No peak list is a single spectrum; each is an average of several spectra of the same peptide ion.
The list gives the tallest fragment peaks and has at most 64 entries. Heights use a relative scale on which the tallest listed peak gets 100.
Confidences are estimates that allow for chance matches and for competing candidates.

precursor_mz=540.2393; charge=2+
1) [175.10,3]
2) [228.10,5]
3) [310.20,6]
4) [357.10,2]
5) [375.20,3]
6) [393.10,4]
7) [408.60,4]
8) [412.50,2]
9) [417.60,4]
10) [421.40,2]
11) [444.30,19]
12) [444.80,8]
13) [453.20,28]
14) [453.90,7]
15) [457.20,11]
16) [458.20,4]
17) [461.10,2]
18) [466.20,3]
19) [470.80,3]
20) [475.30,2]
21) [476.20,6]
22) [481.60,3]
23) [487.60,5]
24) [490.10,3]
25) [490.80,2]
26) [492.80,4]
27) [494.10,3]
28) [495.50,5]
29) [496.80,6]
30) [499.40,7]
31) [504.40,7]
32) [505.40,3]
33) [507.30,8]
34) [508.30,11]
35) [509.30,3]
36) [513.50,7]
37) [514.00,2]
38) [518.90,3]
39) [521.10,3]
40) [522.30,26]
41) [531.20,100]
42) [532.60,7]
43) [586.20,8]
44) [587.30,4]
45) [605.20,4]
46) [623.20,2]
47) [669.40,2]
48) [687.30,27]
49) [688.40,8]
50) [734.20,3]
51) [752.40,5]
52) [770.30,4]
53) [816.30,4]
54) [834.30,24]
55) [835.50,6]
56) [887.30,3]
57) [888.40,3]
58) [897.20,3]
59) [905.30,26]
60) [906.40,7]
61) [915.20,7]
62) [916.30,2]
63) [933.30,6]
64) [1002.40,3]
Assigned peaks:
b2	175.10
b3-H2O	228.10
y2	310.20
b4	393.10
y6²⁺	417.60
y7-H2O²⁺	444.30
y7²⁺	453.20
y3	457.20
y3 13C	458.20
b5-H2O	476.20
b5	494.10
parent-H2O²⁺	531.20
y4	586.20
y4 13C	587.30
b6-H2O	605.20
b6	623.20
y5	687.30
y5 13C	688.40
b7	770.30
y6-H2O	816.30
y6	834.30
y7-H2O	887.30
y7-NH3	888.40
y7	905.30
y7 13C	906.40
b8-H2O	915.20
b8-H2O 13C	916.30
b8	933.30
Call: SSAM[Oxidation]TEFYK - 0.99
Molecular formula: C47H70N10O17S
Calculated monoisotopic mass: 1078.4641 Da
Species: Schizosaccharomyces pombe
Order not shown by the fragments: none

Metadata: Species of origin: Schizosaccharomyces pombe. The spectra were recorded with CID fragmentation. Fragment masses are of low resolution, good to about 0.5 m/z.